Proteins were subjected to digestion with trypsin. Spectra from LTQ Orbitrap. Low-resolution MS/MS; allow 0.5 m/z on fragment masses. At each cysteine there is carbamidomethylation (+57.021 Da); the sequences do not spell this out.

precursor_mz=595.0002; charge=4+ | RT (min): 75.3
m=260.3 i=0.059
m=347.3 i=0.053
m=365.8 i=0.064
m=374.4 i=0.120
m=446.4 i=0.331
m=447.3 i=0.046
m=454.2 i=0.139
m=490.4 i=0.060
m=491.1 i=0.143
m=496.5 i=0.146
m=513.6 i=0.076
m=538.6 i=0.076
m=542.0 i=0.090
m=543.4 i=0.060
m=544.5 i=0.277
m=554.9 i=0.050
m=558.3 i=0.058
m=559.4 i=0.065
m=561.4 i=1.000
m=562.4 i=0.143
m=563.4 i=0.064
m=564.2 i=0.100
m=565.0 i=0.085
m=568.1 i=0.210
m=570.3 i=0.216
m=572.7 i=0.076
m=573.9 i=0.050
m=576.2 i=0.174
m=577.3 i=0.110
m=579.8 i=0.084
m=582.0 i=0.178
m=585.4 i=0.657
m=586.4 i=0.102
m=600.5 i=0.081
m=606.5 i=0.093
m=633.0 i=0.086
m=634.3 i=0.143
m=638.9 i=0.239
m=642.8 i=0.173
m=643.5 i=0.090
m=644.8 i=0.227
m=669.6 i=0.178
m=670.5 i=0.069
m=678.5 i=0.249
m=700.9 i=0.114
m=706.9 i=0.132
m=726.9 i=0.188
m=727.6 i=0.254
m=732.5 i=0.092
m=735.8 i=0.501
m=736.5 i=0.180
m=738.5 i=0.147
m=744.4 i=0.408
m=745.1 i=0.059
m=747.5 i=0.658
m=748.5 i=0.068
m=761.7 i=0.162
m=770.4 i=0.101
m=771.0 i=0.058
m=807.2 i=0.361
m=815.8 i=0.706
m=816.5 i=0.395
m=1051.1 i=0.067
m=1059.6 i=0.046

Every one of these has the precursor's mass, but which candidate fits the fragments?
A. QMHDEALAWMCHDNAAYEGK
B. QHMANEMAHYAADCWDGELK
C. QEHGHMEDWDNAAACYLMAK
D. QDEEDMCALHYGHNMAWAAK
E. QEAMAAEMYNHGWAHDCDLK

B. b and y ions with a match: 7 for A, 19 for B, 7 for C, 7 for D and 6 for E.

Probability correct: 0.99
Matched peaks: 260.3: y2; 374.4: y6(2+); 446.4: y4; 447.3: y4 13C; 454.2: y7(2+); 491.1: b13(3+); 543.4: y5-H2O; 544.5: b14(3+) or y5-NH3; 561.4: y5; 562.4: y5 13C; 606.5: b15(3+); 642.8: b11(2+); 644.8: b16(3+); 678.5: b12(2+); 706.9: b18(3+); 726.9: b13-H2O(2+); 735.8: b13(2+); 747.5: y6; 748.5: y6 13C; 807.2: b14-H2O(2+); 815.8: b14(2+); 1059.6: b18(2+)